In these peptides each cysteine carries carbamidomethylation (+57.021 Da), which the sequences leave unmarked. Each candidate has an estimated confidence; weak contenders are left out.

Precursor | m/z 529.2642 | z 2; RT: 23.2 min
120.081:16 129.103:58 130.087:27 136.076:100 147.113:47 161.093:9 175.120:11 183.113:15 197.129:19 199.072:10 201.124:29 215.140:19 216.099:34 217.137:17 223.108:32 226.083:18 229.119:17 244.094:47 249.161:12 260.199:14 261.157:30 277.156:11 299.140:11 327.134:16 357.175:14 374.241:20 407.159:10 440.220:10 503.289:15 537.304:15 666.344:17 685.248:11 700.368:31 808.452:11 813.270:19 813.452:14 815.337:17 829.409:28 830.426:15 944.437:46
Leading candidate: IDYYNEIK
ID confidence: confident, 99%
Other contenders: n/a
Modifications: none | Formula: C49H72N10O16 | Bonds covered: 6 of 7 | Measured neutral mass: 1056.514 Da | Order not fixed by the main ion series: N5-E6
Peak labels: y1+ at 147.113, y2+ at 260.199, y4+ at 503.289, y5+ at 666.344, y6+ at 829.409, y7+ at 944.437, b2+ at 229.119, y1-H2O+ at 129.103, y1-NH3+ at 130.087, a2+ at 201.124, int. YNE at 407.159, Y immonium at 136.076
Likely also present: NEIYYLNK/2 at m/z 528.77, with b2+ at 244.094, y2+ at 261.157, b3+ at 357.175, y3+ at 374.241, y4+ at 537.304, y5+ at 700.368, y6+ at 813.452

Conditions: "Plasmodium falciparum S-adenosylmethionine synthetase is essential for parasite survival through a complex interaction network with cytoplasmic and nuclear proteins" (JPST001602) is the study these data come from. Sample details: organism: Plasmodium falciparum; strain: NF54; extract: streptavidin pull-down of biotinylated proteins; method: nanoLC-MS/MS Orbitrap Exploris 480 DDA positive mode. Proteins were digested with trypsin. The fragments were produced by HCD.